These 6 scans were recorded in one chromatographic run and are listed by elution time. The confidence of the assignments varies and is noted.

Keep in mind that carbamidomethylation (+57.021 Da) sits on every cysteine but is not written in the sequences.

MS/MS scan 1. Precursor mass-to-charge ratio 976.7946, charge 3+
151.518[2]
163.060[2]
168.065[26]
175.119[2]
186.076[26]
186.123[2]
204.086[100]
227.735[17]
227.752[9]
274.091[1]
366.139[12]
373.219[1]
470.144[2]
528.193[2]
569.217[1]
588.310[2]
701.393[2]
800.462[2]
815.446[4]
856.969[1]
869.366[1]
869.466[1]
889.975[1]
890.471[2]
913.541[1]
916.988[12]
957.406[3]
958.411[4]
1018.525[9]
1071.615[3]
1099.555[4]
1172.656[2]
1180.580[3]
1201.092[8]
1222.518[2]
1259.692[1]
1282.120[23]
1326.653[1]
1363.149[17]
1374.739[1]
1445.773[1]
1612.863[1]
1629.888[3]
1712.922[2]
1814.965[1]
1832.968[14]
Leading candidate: GKAN[+1298.4760]STGTLVITNPTR
Conf.: 0.90
Mods: an N-glycan of composition HexNAc4Hex3 on N4
Calculated monoisotopic mass: 2927.3605 Da
Precursor neutral mass: 2927.362 Da
Fragment ions:
HexNAc-2H2O	168.065
y1	175.119
HexNAc-H2O	186.076
b2	186.123
HexNAc	204.086
HexHexNAc	366.139
y3	373.219
Hex2HexNAc	528.193
y5	588.310
y6	701.393
y7	800.462
Y0^2	815.446
y8	913.541
Y1^2	916.988
Y2^2	1018.525
y10	1071.615
Y3^2	1099.555
y11	1172.656
Y4^2	1180.580
y12	1259.692
Y0	1629.888
Y1	1832.968

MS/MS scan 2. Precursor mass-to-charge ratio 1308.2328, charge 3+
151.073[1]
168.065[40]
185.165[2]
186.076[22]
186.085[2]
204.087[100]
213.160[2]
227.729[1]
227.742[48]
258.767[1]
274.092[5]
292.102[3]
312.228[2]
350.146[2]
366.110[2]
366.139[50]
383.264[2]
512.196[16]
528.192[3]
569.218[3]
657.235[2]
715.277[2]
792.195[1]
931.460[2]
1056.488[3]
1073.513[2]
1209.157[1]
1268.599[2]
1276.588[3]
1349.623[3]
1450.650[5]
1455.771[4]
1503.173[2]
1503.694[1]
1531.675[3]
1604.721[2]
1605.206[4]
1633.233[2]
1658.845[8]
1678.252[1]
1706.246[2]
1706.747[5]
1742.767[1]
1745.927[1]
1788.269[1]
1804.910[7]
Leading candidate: VLVAPPSEEAN[+2465.8937]TTK selected as M+1
Conf.: 0.90
Mods: an N-glycan of composition HexNAc6Hex5Fuc1NeuAc1 on N11
Calculated monoisotopic mass: 3920.6554 Da
Precursor neutral mass: 3921.677 Da (M+1 peak)
Fragment ions:
HexNAc-2H2O	168.065
a2	185.165
HexNAc-H2O	186.076
int(AN)	186.085
HexNAc	204.087
b2	213.160
NeuAc-H2O	274.092
NeuAc	292.102
b3	312.228
HexHexNAc	366.139
b4	383.264
HexHexNAcFuc	512.196
Hex2HexNAc	528.192
HexHexNAcNeuAc	657.235
Y2^2	931.460
y10-NH3	1056.488
y10	1073.513
Y0	1455.771
Y1	1658.845
Y1+Fuc	1804.910

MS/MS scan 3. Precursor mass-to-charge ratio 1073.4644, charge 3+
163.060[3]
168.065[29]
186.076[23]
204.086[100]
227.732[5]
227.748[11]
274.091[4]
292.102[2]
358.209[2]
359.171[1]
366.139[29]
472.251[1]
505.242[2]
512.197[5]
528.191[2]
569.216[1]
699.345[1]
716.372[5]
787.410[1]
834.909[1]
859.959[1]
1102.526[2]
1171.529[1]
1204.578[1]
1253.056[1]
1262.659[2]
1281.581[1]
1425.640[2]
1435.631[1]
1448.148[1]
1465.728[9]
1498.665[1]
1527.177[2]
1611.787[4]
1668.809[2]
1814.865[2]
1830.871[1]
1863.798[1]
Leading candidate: INFTAPFNPNK, glycosylated (about 1956 Da of glycan, composition uncertain)
Conf.: 0.90
Precursor neutral mass: 3217.371 Da
Fragment ions:
HexNAc-2H2O	168.065
HexNAc-H2O	186.076
HexNAc	204.086
y3	358.209
int(PFN)	359.171
HexHexNAc	366.139
y4	472.251
HexHexNAcFuc	512.197
Hex2HexNAc	528.191
y6-NH3	699.345
y6	716.372
y7	787.410
Y2^2	834.909
Y0	1262.659
Y1	1465.728
Y1+Fuc	1611.787
Y2	1668.809
Y2+Fuc	1814.865
Y3	1830.871

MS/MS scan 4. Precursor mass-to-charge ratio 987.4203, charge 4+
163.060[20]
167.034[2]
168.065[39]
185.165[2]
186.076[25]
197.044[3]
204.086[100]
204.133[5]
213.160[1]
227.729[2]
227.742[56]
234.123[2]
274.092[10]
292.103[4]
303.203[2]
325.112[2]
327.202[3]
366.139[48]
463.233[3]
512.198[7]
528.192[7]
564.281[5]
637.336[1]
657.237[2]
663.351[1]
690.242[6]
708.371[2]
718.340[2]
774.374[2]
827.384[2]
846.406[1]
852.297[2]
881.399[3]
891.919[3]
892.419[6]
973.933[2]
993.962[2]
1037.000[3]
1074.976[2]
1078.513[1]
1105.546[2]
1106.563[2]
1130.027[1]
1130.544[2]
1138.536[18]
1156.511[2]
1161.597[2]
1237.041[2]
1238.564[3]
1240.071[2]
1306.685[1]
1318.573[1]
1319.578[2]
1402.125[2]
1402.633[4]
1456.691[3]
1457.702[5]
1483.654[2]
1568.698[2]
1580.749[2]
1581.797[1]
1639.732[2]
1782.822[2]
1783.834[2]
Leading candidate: VINFYAGANQSMNVTCVGK with an N-glycan of about 1874 Da, composition not settled
Conf.: 0.90
Precursor neutral mass: 3945.652 Da
Fragment ions:
HexNAc-2H2O	168.065
a2	185.165
HexNAc-H2O	186.076
HexNAc	204.086
y2	204.133
b2	213.160
y3	303.203
b3	327.202
HexHexNAc	366.139
y4	463.233
HexHexNAcFuc	512.198
Hex2HexNAc	528.192
y5	564.281
b5	637.336
y6	663.351
b6	708.371
Y0^2	1037.000
Y1^2	1138.536
Y2^2	1240.071
Y4^2	1402.125
Y4^2 13C	1402.633

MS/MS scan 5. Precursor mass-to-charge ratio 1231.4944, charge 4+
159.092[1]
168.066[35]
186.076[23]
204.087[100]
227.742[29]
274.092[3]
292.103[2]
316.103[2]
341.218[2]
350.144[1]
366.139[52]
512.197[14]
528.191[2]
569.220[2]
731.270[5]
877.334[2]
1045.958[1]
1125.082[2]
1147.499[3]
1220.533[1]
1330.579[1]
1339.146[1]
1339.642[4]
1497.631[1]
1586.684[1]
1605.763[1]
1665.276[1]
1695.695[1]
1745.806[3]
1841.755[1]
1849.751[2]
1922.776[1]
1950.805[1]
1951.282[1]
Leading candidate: no peptide assigned
Precursor neutral mass: 4921.948 Da

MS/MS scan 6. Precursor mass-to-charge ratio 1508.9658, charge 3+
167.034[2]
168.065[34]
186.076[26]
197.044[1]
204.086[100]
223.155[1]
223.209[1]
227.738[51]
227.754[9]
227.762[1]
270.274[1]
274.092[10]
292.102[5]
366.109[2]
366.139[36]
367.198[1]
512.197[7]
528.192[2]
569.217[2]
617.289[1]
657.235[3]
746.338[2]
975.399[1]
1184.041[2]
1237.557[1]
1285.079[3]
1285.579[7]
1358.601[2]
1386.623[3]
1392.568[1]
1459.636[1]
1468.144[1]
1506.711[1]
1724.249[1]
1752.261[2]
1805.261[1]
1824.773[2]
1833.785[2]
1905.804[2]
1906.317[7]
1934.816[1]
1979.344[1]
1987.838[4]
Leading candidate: FKLDWLGNCSGLNDESYGYK with an N-glycan of about 2159 Da, composition not settled
Conf.: 0.90
Precursor neutral mass: 4523.876 Da
Fragment ions:
HexNAc-2H2O	168.065
HexNAc-H2O	186.076
HexNAc	204.086
HexHexNAc	366.139
y3	367.198
HexHexNAcFuc	512.197
Hex2HexNAc	528.192
y5	617.289
y6	746.338
y8	975.399
Y1^2	1285.079
Y1^2 13C	1285.579
Y2^2	1386.623
y12	1392.568
Y2+Fuc^2	1459.636

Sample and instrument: For digestion, trypsin was used. Peptide fragmentation: HCD.